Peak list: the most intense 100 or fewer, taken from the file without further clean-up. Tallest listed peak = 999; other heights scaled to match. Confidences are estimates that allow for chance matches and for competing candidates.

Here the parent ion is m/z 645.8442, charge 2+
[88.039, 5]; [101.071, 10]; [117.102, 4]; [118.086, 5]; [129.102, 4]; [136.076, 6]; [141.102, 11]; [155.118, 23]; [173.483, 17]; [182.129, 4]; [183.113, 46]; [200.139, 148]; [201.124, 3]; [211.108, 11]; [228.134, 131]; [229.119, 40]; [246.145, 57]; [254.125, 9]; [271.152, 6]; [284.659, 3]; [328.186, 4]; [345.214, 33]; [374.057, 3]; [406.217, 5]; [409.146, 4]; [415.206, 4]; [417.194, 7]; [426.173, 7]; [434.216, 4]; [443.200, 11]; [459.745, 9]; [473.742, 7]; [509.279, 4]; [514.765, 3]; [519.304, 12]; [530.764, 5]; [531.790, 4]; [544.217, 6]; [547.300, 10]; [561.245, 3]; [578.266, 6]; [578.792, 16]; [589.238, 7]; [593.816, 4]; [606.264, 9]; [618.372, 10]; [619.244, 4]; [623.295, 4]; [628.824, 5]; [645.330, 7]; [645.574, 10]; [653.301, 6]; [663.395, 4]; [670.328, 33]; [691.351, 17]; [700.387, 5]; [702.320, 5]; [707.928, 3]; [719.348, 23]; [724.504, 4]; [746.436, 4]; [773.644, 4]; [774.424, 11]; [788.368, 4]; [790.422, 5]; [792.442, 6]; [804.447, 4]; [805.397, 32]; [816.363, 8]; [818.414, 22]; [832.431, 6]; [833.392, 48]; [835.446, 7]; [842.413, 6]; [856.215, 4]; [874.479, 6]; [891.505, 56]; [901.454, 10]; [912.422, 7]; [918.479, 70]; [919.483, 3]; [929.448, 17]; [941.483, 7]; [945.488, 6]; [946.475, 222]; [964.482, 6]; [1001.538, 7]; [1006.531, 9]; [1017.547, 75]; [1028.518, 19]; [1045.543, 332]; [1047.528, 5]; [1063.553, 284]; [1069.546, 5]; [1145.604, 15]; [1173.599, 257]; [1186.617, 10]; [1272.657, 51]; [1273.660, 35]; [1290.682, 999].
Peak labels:
m/z 118.09: y1
m/z 246.15: y2
m/z 345.21: y3
m/z 891.51: y7
m/z 1006.53: y8
m/z 1063.55: y9
m/z 228.13: b2
m/z 670.33: b6
m/z 833.39: b7
m/z 946.48: b8
m/z 473.74: b8^2
m/z 1045.54: b9
m/z 1173.60: b10
m/z 229.12: y2-NH3
m/z 328.19: y3-NH3
m/z 874.48: y7-NH3
m/z 211.11: b2-NH3
m/z 653.30: b6-NH3
m/z 816.36: b7-NH3
m/z 929.45: b8-NH3
m/z 1028.52: b9-NH3
m/z 514.77: b9-NH3^2
m/z 578.79: b10-NH3^2
m/z 200.14: a2
m/z 805.40: a7
m/z 918.48: a8
m/z 1017.55: a9
m/z 1145.60: a10
m/z 1290.68: precursor
m/z 271.15: NR internal
m/z 434.22: NRY internal
m/z 443.20: GDNR internal
m/z 547.30: NRYI internal
m/z 88.04: immonium D
m/z 101.07: immonium Q
m/z 136.08: immonium Y
m/z 919.48: a8 13C
Match: NIGDNRYIVQV (0.99)
PTMs: none | Matched intensity: 84% | Protein: Cleavage and polyadenylation specificity factor subunit 1 (CPSF1, Q10570) | Residues: 611-621 | Order taken from the database: N1-I2, N5-R6

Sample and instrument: The sample was obtained from Homo sapiens. Recorded for this sample: run type: fraction series; strain: SK-N-MC expressing HLA-A*02:01; material: cells; health: Ewing sarcoma; treatment: untreated; extract: HLA class I peptides (bb7.2 immunoprecipitation); fraction: 10. The spectra come from peptides that were not subjected to protease digestion. Acquisition was done on Orbitrap Fusion.